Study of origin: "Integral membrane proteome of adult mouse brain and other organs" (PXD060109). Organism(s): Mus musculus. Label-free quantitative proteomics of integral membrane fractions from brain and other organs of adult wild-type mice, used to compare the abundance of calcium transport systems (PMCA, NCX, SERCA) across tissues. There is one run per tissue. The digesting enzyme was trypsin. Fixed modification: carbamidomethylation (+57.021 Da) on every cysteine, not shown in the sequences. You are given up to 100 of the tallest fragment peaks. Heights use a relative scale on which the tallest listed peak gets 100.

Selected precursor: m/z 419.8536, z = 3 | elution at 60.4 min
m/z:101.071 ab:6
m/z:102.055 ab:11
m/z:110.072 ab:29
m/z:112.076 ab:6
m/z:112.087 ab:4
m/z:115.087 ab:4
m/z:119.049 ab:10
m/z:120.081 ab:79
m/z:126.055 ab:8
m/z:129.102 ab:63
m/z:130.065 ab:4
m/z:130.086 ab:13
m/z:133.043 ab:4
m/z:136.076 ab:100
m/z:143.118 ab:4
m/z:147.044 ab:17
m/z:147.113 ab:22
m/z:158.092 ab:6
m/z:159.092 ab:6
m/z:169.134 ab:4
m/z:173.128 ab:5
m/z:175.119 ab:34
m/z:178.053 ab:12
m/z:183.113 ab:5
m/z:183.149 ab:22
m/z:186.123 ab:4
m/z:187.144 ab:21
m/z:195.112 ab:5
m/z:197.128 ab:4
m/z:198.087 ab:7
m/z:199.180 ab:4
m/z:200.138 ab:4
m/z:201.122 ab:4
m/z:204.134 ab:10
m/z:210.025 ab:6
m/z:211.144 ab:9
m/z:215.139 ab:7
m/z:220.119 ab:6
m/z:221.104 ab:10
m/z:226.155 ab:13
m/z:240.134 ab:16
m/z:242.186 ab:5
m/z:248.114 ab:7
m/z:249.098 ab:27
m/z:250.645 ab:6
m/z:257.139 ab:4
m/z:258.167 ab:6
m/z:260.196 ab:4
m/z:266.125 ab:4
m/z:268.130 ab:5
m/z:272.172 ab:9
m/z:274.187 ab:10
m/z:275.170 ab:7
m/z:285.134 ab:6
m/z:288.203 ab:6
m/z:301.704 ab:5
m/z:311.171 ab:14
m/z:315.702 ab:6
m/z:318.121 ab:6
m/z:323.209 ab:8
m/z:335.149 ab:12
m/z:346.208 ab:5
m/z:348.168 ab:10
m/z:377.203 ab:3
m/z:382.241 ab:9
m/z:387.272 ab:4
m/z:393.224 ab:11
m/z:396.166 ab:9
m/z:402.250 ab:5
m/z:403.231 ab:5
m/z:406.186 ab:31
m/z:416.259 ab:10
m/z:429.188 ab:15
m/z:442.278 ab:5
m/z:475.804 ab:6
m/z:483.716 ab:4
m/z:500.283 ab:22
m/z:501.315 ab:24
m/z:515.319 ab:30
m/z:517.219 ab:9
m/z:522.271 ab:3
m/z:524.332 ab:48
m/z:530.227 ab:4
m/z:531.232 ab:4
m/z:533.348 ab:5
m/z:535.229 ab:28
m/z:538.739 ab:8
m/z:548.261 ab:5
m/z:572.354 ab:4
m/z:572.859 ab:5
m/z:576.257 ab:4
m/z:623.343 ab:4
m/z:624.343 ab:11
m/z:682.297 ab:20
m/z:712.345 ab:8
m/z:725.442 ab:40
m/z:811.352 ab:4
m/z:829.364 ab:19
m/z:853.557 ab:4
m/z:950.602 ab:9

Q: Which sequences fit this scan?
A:
  YQHFFEACR 0.99

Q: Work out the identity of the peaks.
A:
Q immonium 101.071
E immonium 102.055
H immonium 110.072
R-17 immonium 112.087
F immonium 120.081
C(cam) immonium 133.043
Y immonium 136.076
y1-17 158.092
y1 175.119
y2-17 318.121
y2 335.149
y3 406.186
b3 429.188
y7(2+) 483.716
y4-18 517.219
y4 535.229
y8-18(2+) 538.739
a4 548.261
b4 576.257
y5 682.297
y6-18 811.352
y6 829.364

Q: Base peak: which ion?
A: At m/z 136.076 the ion is Y immonium, which denotes the immonium ion of tyrosine.

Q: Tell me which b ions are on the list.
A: b3 and b4.

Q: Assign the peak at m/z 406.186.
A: m/z 406.186 is labelled y3, which refers to the last 3 residues (ACR), charge 1+.

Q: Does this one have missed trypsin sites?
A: Missed cleavages: none.